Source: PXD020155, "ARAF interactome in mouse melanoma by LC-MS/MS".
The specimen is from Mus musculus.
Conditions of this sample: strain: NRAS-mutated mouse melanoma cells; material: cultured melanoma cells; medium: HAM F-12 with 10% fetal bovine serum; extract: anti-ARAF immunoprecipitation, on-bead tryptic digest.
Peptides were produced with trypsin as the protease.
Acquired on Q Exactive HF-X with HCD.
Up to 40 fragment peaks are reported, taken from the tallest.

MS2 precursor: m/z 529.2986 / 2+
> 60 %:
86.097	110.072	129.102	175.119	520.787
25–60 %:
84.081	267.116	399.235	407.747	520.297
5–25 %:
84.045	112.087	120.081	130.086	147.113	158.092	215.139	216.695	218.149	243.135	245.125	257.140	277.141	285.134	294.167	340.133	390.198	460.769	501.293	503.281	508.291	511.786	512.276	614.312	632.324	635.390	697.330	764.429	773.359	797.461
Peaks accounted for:
- 84.05: Imm-E-H2O
- 86.10: Imm-L/I
- 110.07: Imm-H
- 112.09: Imm-R-NH3
- 120.08: Imm-F
- 158.09: y1-NH3+
- 175.12: y1+
- 215.14: internal-EL-CO
- 243.14: internal-EL
- 245.13: y2-NH3+
- 277.14: b2-NH3+
- 294.17: b2+
- 399.24: internal-REL
- 460.77: y7++
- 520.30: p-H2O++
- 520.79: p-NH3++
- 635.39: y5+
- 764.43: y6+
Best match: HRELFLSR (99%)
Modified residues: none
Chemical formula: C47H76N16O12
Monoisotopic mass: 1056.5829 Da
Precursor mass error: -0.2 ppm
Bonds covered: 4 of 7
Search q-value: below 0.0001
Measured neutral mass: 1056.583 Da
Residues whose order the peaks leave open: L4-S7